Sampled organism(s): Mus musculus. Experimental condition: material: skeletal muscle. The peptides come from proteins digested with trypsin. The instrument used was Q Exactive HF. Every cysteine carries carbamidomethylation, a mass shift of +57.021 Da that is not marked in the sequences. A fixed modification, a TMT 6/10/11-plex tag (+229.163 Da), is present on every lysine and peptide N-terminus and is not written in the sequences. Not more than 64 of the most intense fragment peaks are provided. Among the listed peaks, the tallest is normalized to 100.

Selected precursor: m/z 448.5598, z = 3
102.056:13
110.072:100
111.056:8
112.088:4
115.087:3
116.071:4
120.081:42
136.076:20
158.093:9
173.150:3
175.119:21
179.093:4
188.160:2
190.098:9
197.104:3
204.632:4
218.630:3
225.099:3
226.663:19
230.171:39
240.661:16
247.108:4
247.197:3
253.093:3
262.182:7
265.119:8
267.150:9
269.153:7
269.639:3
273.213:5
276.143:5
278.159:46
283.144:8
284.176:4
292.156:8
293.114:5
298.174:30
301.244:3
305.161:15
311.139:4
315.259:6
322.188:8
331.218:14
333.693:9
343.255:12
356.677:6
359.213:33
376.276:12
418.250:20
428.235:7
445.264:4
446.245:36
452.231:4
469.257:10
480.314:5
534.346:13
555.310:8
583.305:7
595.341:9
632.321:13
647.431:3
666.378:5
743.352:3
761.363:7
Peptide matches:
1. ESHEYFFR - 99%
Modified residues: only the fixed ones; Calculated mass: 1342.6509 Da; Error: +5.0 ppm; Intensity explained: 63%; Bond coverage: 7 of 7; Protein: Titin (Ttn, A2ASS6); Protein positions: 28228-28235; Species: Mus musculus; Precursor neutral mass: 1342.658 Da; Order not shown by the fragments: none
Marked peaks: y1 175.119; y2 322.188; y3 469.257; y4 632.321; y5 761.363; b1 359.213; b2 446.245; b3 583.305; b3(2+) 292.156; b4(2+) 356.677; y1-NH3 158.093; y2-NH3 305.161; y3-NH3 452.231; y5-H2O 743.352; b2-H2O 428.235; a1 331.218; a2 418.250; a3 555.310; internal SH-CO 197.104; internal SH 225.099; internal EY-CO 265.119; internal YF-CO 283.144; internal EY 293.114; internal YF 311.139; immonium E 102.056; immonium H 110.072; immonium R-NH3 112.088; immonium F 120.081; immonium Y 136.076; whole tag 230.171